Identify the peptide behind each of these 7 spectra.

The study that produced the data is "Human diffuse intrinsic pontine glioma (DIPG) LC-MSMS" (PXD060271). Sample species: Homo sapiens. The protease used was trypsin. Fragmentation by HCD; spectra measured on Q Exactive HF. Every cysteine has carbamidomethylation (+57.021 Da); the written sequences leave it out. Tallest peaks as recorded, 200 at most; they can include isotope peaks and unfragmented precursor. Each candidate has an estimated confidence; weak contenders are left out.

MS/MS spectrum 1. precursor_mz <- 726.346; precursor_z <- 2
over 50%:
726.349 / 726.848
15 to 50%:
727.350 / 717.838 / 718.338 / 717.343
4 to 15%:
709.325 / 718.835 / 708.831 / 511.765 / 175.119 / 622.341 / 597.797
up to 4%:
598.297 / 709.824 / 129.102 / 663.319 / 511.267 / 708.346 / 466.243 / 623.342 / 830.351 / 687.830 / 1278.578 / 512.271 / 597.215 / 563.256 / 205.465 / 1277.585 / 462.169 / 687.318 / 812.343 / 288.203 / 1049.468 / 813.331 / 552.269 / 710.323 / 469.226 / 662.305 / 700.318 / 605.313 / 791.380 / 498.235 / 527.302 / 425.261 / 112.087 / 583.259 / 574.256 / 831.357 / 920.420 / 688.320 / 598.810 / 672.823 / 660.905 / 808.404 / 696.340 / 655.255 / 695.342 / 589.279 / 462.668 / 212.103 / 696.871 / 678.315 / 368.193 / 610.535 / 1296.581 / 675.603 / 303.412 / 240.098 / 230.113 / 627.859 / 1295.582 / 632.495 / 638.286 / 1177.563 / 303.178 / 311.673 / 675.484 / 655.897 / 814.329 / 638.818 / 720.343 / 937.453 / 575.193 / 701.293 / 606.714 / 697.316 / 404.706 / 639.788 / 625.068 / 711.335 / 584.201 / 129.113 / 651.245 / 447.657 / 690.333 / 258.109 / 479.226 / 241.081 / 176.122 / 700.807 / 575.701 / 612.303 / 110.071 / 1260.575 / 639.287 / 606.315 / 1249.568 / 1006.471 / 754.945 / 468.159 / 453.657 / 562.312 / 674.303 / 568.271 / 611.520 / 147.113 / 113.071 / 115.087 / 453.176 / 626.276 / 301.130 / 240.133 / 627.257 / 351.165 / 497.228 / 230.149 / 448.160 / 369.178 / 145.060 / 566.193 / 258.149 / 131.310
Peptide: QEKEEADRYQR, probability 99%
Theoretical neutral mass: 1450.6801 Da
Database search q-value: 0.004
Protein: Structural maintenance of chromosomes protein 1A (SMC1A, Q14683)
Position in protein: 201-211
Peak identities: 175.12 y1, 303.18 y2, 466.24 y3, 622.34 y4, 808.40 y6, 404.71 y6++, 937.45 y7, 469.23 y7++, 597.80 y9++, 258.11 b2, 830.35 b7, 1277.59 b10, 605.31 y4-NH3, 720.34 y5-NH3, 791.38 y6-NH3, 920.42 y7-NH3, 1049.47 y8-NH3, 1177.56 y9-NH3, 589.28 y9-NH3++, 240.10 b2-H2O, 241.08 b2-NH3, 368.19 b3-H2O, 369.18 b3-NH3, 497.23 b4-H2O, 626.28 b5-H2O, 627.26 b5-NH3, 697.32 b6-H2O, 812.34 b7-H2O, 813.33 b7-NH3, 230.11 a2, 717.34 precursor-H2O++, 717.84 precursor-NH3++, 726.35 precursor++, 563.26 int. DRYQ, 112.09 Imm-R-NH3, 129.11 Imm-R, 176.12 y1 M+1, 598.30 y9++ M+1, 606.32 y4-NH3 M+1, 623.34 y4 M+1, 718.34 precursor-NH3++ M+1, 718.84 precursor-NH3++ M+2, 726.85 precursor++ M+1, 727.35 precursor++ M+2, 814.33 b7-NH3 M+1, 831.36 b7 M+1, 1278.58 b10 M+1

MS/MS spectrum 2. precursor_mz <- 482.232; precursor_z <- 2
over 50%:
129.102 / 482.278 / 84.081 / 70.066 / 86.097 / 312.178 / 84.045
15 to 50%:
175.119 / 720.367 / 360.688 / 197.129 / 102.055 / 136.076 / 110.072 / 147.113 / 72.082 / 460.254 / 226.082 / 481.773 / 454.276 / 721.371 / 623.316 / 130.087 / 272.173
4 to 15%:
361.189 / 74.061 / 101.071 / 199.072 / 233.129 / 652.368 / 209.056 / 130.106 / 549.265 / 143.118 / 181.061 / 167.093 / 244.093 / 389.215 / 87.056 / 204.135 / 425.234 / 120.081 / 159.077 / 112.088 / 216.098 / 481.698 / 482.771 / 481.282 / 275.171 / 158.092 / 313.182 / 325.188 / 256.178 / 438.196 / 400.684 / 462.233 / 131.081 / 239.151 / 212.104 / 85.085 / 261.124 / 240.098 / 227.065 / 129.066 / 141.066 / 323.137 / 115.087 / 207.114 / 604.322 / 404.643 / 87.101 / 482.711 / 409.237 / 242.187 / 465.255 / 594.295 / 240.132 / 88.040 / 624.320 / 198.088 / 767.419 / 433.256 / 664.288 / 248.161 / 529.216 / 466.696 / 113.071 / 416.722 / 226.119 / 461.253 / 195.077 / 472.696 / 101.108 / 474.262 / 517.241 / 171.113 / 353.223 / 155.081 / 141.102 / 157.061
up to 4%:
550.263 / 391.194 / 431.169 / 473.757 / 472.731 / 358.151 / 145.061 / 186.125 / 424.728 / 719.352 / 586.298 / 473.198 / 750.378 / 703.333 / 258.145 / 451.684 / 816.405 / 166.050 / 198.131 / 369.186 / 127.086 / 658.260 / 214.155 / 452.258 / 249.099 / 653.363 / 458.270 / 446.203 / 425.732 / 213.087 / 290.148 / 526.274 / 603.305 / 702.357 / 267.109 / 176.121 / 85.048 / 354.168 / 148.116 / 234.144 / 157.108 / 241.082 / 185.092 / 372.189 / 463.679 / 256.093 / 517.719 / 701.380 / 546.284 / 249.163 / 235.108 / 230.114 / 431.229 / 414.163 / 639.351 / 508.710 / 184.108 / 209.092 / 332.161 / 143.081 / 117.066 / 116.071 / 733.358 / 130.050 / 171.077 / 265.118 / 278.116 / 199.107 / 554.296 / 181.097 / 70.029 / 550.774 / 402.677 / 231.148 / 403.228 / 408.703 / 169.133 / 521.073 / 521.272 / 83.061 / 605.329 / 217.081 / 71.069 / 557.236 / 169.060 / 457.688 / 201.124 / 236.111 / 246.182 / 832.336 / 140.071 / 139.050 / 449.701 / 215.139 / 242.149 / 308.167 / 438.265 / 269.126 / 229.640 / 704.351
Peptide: ENPYANAGK, probability 99%
Theoretical neutral mass: 962.4458 Da
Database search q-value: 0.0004
Protein: Pre-mRNA-splicing factor SLU7 (SLU7, O95391)
Position in protein: 294-302
Peak identities: 147.11 y1, 204.14 y2, 275.17 y3, 389.22 y4, 460.25 y5, 623.32 y6, 720.37 y7, 360.69 y7++, 244.09 b2, 129.10 y1-H2O, 130.09 y1-NH3, 186.13 y2-H2O, 258.15 y3-NH3, 372.19 y4-NH3, 226.08 b2-H2O, 227.07 b2-NH3, 323.14 b3-H2O, 557.24 b5-H2O, 102.06 a1, 216.10 a2, 332.16 int. PYA, 446.20 int. NPYA, 517.24 int. PYANA, 70.07 Imm-P, 84.05 Imm-E-H2O, 84.08 Imm-K-NH3, 87.06 Imm-N, 101.11 Imm-K, 136.08 Imm-Y, 71.07 Imm-P M+1, 85.05 Imm-E-H2O M+1, 85.09 Imm-K-NH3 M+1, 130.11 y1-H2O M+1, 148.12 y1 M+1, 361.19 y7++ M+1, 461.25 y5 M+1, 624.32 y6 M+1, 721.37 y7 M+1

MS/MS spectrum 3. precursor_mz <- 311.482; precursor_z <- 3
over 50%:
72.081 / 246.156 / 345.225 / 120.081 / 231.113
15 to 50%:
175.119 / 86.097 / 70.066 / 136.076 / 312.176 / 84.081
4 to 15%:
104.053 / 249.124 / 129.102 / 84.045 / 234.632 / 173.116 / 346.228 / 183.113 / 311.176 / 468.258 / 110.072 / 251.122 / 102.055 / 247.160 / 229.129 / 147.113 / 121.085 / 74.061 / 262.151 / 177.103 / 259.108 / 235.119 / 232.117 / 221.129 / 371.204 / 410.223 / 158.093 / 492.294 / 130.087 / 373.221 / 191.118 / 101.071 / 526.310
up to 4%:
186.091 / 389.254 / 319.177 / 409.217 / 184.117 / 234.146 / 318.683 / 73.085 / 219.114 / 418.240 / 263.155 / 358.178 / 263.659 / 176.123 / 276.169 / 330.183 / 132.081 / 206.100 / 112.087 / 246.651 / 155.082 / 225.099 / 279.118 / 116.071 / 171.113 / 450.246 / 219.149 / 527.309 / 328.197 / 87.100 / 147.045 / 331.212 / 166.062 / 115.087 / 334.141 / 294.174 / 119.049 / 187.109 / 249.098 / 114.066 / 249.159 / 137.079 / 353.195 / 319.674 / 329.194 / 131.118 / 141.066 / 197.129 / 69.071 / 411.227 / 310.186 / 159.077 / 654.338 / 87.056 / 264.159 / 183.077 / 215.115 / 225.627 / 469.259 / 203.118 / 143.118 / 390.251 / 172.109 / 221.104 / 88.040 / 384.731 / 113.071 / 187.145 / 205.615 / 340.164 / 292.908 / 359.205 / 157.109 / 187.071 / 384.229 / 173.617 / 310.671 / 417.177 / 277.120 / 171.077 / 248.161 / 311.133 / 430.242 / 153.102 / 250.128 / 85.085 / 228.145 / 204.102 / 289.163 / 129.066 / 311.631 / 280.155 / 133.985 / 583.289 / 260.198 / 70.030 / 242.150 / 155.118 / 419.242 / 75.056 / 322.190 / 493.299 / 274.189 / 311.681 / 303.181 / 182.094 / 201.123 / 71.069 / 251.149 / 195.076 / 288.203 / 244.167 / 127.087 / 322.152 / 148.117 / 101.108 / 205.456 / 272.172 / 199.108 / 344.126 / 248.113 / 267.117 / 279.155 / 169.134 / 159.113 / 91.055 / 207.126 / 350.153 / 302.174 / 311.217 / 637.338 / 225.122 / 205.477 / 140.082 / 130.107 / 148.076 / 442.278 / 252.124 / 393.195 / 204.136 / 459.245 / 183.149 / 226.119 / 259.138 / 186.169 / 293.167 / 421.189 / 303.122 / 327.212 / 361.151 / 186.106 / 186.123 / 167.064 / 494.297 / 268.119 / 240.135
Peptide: MFADPHSK, probability 98%
Theoretical neutral mass: 931.4222 Da
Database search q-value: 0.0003
Protein: CLIP-associating protein 1 (CLASP1, Q7Z460)
Position in protein: 904-911
Peak identities: 147.11 y1, 74.06 y1++, 234.15 y2, 371.20 y3, 186.11 y3++, 468.26 y4, 234.63 y4++, 583.29 y5, 279.12 b2, 350.15 b3, 129.10 y1-H2O, 130.09 y1-NH3, 353.20 y3-H2O, 177.10 y3-H2O++, 450.25 y4-H2O, 225.63 y4-H2O++, 226.12 y4-NH3++, 251.12 a2, 322.15 int. PHS, 334.14 int. FAD, 70.07 Imm-P, 84.08 Imm-K-NH3, 88.04 Imm-D, 101.11 Imm-K, 104.05 Imm-M, 110.07 Imm-H, 120.08 Imm-F, 71.07 Imm-P M+1, 85.09 Imm-K-NH3 M+1, 121.09 Imm-F M+1, 130.11 y1-H2O M+1, 148.12 y1 M+1, 252.12 a2 M+1, 469.26 y4 M+1

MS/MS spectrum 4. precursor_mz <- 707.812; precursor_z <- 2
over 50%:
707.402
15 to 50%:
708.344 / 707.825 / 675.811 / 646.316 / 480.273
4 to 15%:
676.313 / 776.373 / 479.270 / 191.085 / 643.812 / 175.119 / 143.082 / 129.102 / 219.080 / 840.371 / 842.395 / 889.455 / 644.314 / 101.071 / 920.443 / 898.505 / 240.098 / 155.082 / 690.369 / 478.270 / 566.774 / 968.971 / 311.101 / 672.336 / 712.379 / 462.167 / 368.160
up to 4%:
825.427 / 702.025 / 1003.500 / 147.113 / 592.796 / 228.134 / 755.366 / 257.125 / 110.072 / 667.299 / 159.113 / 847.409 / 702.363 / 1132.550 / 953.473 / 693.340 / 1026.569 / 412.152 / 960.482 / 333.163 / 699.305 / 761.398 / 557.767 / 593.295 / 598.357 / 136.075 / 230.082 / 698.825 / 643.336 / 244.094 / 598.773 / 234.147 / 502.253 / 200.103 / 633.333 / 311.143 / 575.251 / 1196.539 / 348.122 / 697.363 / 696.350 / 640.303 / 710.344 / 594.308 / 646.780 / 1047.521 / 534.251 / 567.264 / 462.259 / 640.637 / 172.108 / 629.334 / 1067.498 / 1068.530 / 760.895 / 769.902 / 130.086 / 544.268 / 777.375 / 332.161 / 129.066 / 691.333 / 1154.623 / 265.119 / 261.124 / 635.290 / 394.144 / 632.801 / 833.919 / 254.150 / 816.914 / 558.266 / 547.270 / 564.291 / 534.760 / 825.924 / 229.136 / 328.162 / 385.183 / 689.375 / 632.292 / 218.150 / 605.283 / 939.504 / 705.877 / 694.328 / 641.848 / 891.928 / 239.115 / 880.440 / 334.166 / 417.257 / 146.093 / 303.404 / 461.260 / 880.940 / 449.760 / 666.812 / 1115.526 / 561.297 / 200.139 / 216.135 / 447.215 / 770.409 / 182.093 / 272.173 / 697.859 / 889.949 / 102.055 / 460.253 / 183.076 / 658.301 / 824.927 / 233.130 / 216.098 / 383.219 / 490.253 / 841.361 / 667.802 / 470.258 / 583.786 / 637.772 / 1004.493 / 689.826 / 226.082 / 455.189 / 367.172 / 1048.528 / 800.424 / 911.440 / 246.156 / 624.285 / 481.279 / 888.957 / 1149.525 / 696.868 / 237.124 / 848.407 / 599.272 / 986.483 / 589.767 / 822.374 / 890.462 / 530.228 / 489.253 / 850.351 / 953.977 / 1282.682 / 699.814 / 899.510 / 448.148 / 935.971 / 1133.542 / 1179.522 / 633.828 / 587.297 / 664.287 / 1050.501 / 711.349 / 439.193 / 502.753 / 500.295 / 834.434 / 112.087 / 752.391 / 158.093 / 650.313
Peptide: SMENIM(ox)EM(ox)NKR, probability 90%
Theoretical neutral mass: 1413.6051 Da
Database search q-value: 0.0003
Protein: Disks large homolog 1 (DLG1, Q12959)
Position in protein: 834-844
Peak identities: 175.12 y1, 417.26 y3, 564.29 y4, 693.34 y5, 840.37 y6, 1067.50 y8, 534.25 y8++, 1196.54 y9, 598.77 y9++, 664.29 y10++, 219.08 b2, 348.12 b3, 462.17 b4, 575.25 b5, 158.09 y1-NH3, 500.30 y4-CH4SO, 547.27 y4-NH3, 629.33 y5-CH4SO, 776.37 y6-CH4SO, 889.46 y7-CH4SO, 1003.50 y8-CH4SO, 502.25 y8-CH4SO++, 1179.52 y9-NH3, 566.77 y9-CH4SO++, 589.77 y9-H2O++, 632.29 y10-CH4SO++, 191.09 a2, 675.81 precursor-CH4SO++, 699.31 precursor-NH3++, 102.06 Imm-E, 112.09 Imm-R-NH3, 502.75 y8-CH4SO++ M+1, 599.27 y9++ M+1, 676.31 precursor-CH4SO++ M+1, 777.38 y6-CH4SO M+1, 890.46 y7-CH4SO M+1

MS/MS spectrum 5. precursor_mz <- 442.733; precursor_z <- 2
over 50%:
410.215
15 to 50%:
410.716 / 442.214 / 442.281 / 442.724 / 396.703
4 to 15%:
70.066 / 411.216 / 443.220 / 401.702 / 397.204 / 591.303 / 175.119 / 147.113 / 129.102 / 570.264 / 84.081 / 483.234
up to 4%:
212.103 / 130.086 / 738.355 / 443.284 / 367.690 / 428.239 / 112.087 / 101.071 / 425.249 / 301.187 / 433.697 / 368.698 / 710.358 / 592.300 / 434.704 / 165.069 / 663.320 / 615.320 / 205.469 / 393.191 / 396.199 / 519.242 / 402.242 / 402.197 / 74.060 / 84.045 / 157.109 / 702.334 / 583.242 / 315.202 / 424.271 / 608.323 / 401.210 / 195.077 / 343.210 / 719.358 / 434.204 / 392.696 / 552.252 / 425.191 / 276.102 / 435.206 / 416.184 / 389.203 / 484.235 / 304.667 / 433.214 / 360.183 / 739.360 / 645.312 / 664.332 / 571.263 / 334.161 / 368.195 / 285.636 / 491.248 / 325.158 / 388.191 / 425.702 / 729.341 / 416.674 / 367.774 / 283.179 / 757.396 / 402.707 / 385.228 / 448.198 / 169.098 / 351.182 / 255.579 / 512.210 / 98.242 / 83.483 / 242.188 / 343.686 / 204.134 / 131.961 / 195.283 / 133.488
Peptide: RNPDSPAK, probability 90%
Theoretical neutral mass: 883.4512 Da
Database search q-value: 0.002
Protein: Small ribosomal subunit protein uS15m (MRPS15, P82914)
Position in protein: 240-247
Peak identities: 147.11 y1, 315.20 y3, 402.24 y4, 483.23 b4, 570.26 b5, 285.64 b5++, 334.16 b6++, 738.36 b7, 129.10 y1-H2O, 130.09 y1-NH3, 710.36 y7-H2O, 351.18 b3-NH3, 552.25 b5-H2O, 325.16 b6-H2O++, 70.07 Imm-P, 84.08 Imm-K-NH3, 112.09 Imm-R-NH3, 484.24 b4 M+1, 571.26 b5 M+1, 739.36 b7 M+1

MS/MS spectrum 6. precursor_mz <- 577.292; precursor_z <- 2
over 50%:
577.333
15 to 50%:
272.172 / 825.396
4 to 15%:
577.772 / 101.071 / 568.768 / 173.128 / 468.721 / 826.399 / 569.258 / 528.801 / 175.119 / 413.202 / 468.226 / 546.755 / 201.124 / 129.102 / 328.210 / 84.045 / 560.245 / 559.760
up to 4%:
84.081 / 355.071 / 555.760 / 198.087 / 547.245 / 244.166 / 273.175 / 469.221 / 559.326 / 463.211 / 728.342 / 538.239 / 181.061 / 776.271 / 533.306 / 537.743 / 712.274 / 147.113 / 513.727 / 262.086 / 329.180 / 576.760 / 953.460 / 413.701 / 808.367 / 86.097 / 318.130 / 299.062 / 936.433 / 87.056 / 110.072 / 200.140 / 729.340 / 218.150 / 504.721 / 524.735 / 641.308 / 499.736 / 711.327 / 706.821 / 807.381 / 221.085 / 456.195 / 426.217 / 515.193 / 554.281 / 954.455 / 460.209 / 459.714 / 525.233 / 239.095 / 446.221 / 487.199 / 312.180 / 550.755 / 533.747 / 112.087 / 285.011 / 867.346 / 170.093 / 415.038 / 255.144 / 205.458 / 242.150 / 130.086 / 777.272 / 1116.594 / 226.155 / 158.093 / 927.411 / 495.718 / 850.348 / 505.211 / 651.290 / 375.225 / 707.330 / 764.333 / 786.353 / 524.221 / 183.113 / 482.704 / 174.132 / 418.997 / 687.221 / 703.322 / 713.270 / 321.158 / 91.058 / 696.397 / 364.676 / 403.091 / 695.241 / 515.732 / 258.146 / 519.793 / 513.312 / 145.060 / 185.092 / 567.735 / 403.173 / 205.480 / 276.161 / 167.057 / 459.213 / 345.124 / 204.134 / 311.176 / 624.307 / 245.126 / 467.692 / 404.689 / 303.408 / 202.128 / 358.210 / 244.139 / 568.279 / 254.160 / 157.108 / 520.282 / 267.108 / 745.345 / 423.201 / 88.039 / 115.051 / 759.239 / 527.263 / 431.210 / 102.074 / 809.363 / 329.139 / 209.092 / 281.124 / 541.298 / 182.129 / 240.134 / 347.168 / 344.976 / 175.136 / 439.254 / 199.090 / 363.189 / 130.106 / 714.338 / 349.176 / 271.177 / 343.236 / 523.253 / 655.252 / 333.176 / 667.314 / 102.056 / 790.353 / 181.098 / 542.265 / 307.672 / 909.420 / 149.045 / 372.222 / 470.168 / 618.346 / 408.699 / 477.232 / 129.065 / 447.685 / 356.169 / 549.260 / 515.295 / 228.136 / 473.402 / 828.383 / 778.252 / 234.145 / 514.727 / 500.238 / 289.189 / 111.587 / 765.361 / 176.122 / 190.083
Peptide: SLQPSSQNHR, probability 99%
Theoretical neutral mass: 1152.5636 Da
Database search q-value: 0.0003
Protein: A-kinase anchor protein 11 (AKAP11, Q9UKA4)
Position in protein: 1510-1519
Peak identities: 175.12 y1, 312.18 y2, 426.22 y3, 554.28 y4, 641.31 y5, 321.16 y5++, 728.34 y6, 364.68 y6++, 825.40 y7, 413.20 y7++, 953.46 y8, 477.23 y8++, 201.12 b2, 329.18 b3, 157.11 y1-H2O, 158.09 y1-NH3, 356.17 y6-NH3++, 807.38 y7-H2O, 808.37 y7-NH3, 404.69 y7-NH3++, 936.43 y8-NH3, 468.23 y8-H2O++, 468.72 y8-NH3++, 183.11 b2-H2O, 311.18 b3-H2O, 711.33 b7-NH3, 173.13 a2, 568.28 precursor-H2O++, 568.77 precursor-NH3++, 84.05 Imm-Q-NH3, 86.10 Imm-L/I, 87.06 Imm-N, 101.07 Imm-Q, 110.07 Imm-H, 112.09 Imm-R-NH3, 102.07 Imm-Q M+1, 174.13 a2 M+1, 176.12 y1 M+1, 202.13 b2 M+1, 413.70 y7++ M+1, 469.22 y8-NH3++ M+1, 729.34 y6 M+1, 826.40 y7 M+1

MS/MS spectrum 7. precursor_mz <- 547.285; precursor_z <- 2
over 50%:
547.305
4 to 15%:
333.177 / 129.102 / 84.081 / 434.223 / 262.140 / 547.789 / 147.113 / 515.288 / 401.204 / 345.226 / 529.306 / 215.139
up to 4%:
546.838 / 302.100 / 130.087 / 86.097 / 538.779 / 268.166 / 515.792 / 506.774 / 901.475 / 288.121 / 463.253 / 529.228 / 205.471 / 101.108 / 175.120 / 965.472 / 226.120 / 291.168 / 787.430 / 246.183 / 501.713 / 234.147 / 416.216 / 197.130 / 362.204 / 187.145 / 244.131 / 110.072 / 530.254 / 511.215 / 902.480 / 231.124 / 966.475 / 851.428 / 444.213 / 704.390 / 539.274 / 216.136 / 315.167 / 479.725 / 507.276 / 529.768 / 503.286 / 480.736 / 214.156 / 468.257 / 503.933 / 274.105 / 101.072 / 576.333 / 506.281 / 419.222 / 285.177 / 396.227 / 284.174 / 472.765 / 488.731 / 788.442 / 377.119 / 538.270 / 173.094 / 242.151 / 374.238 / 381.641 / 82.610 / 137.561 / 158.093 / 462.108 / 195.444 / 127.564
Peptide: KNM(ox)QLTAGSK, probability 99%
Theoretical neutral mass: 1092.5597 Da
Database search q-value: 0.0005
Protein: Pre-mRNA-splicing factor SPF27 (BCAS2, O75934)
Position in protein: 168-177
Peak identities: 147.11 y1, 234.15 y2, 291.17 y3, 362.20 y4, 463.25 y5, 576.33 y6, 704.39 y7, 851.43 y8, 965.47 y9, 129.10 y1-H2O, 130.09 y1-NH3, 216.14 y2-H2O, 787.43 y8-CH4SO, 901.48 y9-CH4SO, 226.12 b2-NH3, 101.11 a1, 515.29 precursor-CH4SO++, 538.78 precursor-NH3++, 84.08 Imm-K-NH3, 86.10 Imm-L/I, 101.07 Imm-Q, 515.79 precursor-CH4SO++ M+1, 902.48 y9-CH4SO M+1, 966.48 y9 M+1